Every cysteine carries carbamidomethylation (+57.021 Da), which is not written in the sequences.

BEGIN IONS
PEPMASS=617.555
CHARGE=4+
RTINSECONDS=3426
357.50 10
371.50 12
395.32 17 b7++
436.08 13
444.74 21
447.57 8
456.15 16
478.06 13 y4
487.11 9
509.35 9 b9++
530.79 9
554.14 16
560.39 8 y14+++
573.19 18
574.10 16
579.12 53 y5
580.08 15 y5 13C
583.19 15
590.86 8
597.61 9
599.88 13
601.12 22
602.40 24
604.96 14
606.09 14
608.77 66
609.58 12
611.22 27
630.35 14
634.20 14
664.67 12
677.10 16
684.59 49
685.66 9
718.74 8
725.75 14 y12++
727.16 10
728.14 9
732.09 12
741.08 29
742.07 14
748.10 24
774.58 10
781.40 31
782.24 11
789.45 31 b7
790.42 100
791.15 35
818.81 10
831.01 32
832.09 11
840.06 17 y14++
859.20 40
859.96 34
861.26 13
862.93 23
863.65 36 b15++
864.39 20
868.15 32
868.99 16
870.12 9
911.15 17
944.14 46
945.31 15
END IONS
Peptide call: KYEPTIGVEVHPLDFYTNCGK
Reliability: 90%
Competing matches: none
Elemental formula: C112H167N27O34S
Intensity explained: 16%
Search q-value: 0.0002

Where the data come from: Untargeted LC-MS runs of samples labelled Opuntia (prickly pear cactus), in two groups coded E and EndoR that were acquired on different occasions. The proteins were cleaved with trypsin. Note that fragmentation was by CID. Fragment masses are of low resolution, good to about 0.5 m/z.